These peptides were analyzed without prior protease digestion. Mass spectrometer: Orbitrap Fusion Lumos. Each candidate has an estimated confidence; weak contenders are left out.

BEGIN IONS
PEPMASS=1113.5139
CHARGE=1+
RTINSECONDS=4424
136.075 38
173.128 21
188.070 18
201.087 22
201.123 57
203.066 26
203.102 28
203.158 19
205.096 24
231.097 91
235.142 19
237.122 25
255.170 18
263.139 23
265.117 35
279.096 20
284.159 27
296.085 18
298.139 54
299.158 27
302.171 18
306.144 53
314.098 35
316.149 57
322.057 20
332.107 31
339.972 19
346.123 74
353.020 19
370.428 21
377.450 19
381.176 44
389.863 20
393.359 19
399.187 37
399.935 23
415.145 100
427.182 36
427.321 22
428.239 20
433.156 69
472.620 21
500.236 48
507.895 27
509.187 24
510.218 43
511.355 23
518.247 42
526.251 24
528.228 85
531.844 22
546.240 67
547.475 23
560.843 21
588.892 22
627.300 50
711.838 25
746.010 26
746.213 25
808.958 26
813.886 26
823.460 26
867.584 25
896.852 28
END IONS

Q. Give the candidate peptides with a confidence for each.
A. TEDSLVYTW
How sure: 99%

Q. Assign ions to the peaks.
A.
136.075	imm. Y
203.102	a2
205.096	y1
231.097	b2
298.139	int(DSL-H2O)
306.144	y2
314.098	int(EDS-H2O)
316.149	int(DSL)
332.107	int(EDS)
346.123	b3
415.145	b4-H2O
433.156	b4
518.247	a5
528.228	b5-H2O
546.240	b5
627.300	b6-H2O

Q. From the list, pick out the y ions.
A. y1 and y2.